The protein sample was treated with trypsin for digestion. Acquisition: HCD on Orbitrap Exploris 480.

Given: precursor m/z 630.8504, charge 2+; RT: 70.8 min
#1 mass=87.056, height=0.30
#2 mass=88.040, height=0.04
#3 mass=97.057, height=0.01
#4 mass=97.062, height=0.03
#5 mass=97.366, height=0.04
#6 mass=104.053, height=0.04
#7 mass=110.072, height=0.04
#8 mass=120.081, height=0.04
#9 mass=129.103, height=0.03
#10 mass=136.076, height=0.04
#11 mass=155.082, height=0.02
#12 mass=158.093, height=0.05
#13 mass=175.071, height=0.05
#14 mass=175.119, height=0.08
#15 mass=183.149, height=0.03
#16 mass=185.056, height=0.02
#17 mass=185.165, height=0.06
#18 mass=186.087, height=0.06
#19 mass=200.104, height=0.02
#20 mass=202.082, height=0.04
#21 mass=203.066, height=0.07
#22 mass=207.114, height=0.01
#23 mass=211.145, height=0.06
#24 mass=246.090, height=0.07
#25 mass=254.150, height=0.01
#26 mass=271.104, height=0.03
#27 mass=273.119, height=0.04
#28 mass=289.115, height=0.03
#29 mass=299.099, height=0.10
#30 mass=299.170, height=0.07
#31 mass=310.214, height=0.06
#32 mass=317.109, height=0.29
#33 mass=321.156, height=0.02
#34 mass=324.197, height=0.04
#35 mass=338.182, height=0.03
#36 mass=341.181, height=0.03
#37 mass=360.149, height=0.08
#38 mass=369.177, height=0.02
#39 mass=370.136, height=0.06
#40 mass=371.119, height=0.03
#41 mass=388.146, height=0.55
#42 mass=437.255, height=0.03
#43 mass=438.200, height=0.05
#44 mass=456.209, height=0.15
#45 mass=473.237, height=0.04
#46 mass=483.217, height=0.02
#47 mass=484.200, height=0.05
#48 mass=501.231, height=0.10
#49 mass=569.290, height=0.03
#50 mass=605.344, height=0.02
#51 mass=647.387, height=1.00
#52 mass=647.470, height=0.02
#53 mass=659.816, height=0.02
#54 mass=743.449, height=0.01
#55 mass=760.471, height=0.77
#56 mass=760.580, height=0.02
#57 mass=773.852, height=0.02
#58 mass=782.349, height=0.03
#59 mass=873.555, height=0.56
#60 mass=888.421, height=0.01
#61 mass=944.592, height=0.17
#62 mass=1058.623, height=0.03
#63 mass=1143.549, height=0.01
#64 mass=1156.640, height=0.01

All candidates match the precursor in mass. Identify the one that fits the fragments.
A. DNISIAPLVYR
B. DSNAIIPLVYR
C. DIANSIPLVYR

B.

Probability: 0.99
Peak identities:
| m/z | ion |
|---|---|
| 175.119 | y1 |
| 338.182 | y2 |
| 437.255 | y3 |
| 647.387 | y5 |
| 324.197 | y5(2+) |
| 760.471 | y6 |
| 873.555 | y7 |
| 944.592 | y8 |
| 203.066 | b2 |
| 317.109 | b3 |
| 388.146 | b4 |
| 501.231 | b5 |
| 158.093 | y1-NH3 |
| 321.156 | y2-NH3 |
| 743.449 | y6-NH3 |
| 185.056 | b2-H2O |
| 299.099 | b3-H2O |
| 370.136 | b4-H2O |
| 371.119 | b4-NH3 |
| 483.217 | b5-H2O |
| 484.200 | b5-NH3 |
| 88.040 | a1 |
| 175.071 | a2 |
| 289.115 | a3 |
| 360.149 | a4 |
| 473.237 | a5 |
| 183.149 | internal IP-CO |
| 186.087 | internal NA |
| 202.082 | internal SN |
| 211.145 | internal IP |
| 273.119 | internal SNA |
| 299.170 | internal NAI |
| 310.214 | internal PLV |
| 87.056 | imm(N) |
| 136.076 | imm(Y) |